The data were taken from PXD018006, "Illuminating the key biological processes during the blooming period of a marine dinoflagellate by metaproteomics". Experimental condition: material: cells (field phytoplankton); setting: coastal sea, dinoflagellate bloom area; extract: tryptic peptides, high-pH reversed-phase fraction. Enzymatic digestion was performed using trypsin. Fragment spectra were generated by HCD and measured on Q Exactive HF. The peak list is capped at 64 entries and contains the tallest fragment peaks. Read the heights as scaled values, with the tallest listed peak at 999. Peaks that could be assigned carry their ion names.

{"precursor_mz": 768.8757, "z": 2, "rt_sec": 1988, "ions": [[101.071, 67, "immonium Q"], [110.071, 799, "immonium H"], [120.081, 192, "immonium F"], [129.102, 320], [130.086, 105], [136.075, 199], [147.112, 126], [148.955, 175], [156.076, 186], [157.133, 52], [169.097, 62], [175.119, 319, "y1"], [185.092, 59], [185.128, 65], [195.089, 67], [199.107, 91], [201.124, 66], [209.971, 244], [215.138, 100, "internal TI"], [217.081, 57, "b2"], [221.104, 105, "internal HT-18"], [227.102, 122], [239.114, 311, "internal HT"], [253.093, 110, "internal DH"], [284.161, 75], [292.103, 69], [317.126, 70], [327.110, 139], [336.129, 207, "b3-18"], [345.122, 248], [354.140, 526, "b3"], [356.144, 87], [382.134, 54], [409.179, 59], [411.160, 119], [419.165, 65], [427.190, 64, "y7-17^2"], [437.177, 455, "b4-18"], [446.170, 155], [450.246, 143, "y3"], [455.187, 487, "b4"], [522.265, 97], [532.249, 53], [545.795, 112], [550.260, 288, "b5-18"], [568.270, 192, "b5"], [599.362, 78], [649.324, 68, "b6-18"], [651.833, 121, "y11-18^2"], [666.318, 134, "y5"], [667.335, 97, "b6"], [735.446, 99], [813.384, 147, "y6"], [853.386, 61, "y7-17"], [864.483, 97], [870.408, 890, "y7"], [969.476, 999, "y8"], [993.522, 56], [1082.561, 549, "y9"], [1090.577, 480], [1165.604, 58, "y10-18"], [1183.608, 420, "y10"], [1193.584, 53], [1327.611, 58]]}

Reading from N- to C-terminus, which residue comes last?
Arginine (R)

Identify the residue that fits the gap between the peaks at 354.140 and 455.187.
The difference is 101.047, which corresponds to threonine (T), residue mass 101.048.

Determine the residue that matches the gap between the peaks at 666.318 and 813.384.
The gap is 147.066, which matches phenylalanine (F), residue mass 147.068.

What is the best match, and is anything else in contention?
TDHTIVGFSEFQR (0.99)

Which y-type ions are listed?
y1, y3, y5, y6, y7, y8, y9 and y10.